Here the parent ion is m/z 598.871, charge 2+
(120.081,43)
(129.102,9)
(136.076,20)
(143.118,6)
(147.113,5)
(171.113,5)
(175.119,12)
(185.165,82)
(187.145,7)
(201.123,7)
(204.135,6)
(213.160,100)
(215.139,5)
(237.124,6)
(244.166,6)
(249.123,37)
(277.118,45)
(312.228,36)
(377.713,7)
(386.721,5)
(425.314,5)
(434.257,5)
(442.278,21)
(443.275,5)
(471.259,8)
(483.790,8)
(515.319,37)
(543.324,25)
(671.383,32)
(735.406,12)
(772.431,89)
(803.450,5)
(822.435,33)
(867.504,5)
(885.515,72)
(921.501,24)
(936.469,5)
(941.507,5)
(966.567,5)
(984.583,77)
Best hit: VIVLTQTPAVR (confidence 0.99)
Modified residues: none
Molecular formula: C54H97N15O15
Calculated monoisotopic mass: 1195.7289 Da
Cleavages seen: 7 of 10
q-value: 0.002
Residues whose order the peaks leave open: V1-I2, P8-V10
Marked peaks: {"internal AV-CO": 143.118, "internal AV": 171.113, "y1+": 175.119, "a2+": 185.165, "internal LT-CO": 187.145, "b2+": 213.160, "internal LT": 215.139, "b3+": 312.228, "y7-H2O++": 377.713, "y7++": 386.721, "b4+": 425.314, "y8-H2O++": 434.257, "y4+": 442.278, "y9-H2O++": 483.790, "y5+": 543.324, "y6+": 671.383, "y7+": 772.431, "y8-H2O+": 867.504, "y8+": 885.515, "y9-H2O+": 966.567, "y9+": 984.583}

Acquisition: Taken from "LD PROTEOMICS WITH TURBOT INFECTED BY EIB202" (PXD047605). Species of origin: Scophthalmus maximus. Recorded for this sample: material: liver lipid droplets; time: 48 hours post-injection; treatment: PBS injection (control). Proteins were subjected to digestion with trypsin. Peptides were fragmented with HCD and the spectra were recorded on Q Exactive HF.